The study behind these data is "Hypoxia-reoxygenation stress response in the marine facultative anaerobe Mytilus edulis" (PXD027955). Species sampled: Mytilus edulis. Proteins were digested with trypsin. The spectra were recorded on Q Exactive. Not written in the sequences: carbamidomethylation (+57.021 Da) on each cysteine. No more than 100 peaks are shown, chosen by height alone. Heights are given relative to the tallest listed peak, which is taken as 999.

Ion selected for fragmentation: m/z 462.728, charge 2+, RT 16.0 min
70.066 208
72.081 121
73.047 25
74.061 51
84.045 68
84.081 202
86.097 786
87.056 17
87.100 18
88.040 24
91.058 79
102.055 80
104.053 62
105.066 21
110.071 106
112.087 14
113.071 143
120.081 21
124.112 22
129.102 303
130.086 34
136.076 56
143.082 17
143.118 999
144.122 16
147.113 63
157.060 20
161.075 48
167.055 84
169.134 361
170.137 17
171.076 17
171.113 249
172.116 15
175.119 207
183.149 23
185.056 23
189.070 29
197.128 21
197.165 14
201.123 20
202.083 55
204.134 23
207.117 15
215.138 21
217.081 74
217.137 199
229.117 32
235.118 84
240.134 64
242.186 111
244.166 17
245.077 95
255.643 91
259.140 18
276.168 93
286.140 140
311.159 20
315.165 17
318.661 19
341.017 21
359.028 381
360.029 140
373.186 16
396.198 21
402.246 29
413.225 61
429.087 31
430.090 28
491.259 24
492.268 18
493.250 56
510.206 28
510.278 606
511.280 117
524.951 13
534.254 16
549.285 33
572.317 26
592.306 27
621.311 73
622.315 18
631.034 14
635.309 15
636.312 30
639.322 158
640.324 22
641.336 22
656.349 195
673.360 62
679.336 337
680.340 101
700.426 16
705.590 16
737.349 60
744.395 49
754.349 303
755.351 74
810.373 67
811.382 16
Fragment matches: 70.066 = Imm-P | 74.061 = Imm-T | 84.045 = Imm-E-H2O | 86.097 = Imm-L/I | 87.100 = Imm-L/I M+1 | 88.040 = Imm-D | 102.055 = Imm-E | 110.071 = Imm-H | 112.087 = Imm-R-NH3 | 143.118 = a2 | 144.122 = a2 M+1 | 171.113 = b2 | 172.116 = b2 M+1 | 175.119 = y1 | 201.123 = int LD-CO | 217.081 = int DE-CO | 229.117 = int LD | 235.118 = int PH | 245.077 = int DE | 255.643 = y4 2+ | 259.140 = y2-NH3 | 276.168 = y2 | 286.140 = b3 | 311.159 = y5-H2O 2+ | 396.198 = y3-NH3 | 413.225 = y3 | 492.268 = y4-H2O | 493.250 = y4-NH3 | 510.278 = y4 | 511.280 = y4 M+1 | 621.311 = y5-H2O | 622.315 = y5-H2O M+1 | 639.322 = y5 | 640.324 = y5 M+1 | 754.349 = y6 | 755.351 = y6 M+1
Putative peptide: GLDEPHTR (high)
PTMs: none; Calculated mass: 923.4461 Da; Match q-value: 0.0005; From protein: Ig-like domain-containing protein (MEDL_3634, A0A8S3PXC4); Residues: 288-295; Protein's organism: Mytilus edulis; Precursor neutral mass: 923.441 Da; Stretches of unproven order: G1-L2